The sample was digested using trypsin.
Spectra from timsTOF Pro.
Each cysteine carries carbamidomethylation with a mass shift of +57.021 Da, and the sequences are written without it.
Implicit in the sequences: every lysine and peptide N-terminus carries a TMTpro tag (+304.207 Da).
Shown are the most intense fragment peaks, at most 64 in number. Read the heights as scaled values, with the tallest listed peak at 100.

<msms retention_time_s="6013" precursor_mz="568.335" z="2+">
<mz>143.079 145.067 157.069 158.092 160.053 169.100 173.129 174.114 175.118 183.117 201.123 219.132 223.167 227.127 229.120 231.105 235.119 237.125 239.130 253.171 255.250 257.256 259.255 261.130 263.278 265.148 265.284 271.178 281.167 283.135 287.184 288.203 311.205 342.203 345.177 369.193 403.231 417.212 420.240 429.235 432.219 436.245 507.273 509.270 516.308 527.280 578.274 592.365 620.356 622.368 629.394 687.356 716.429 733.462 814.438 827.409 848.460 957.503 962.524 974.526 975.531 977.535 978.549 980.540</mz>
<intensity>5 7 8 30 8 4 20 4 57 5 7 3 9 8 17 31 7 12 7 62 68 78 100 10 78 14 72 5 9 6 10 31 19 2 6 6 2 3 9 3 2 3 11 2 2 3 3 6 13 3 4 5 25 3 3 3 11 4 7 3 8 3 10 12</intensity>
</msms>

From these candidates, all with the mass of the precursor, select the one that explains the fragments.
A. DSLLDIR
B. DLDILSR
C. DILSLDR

A
b and y ions that find a matching peak: 10 for A, 3 for B and 4 for C.

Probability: 99%
Identified fragments:
y1-NH3 158.092
y1 175.118
y2-NH3 271.178
y2 288.203
int. LLD 342.203
y3 403.231
b1 420.240
int. SLLD 429.235
b2 507.273
y4 516.308
a3 592.365
b3 620.356
y5 629.394
y6 716.429
b5 848.460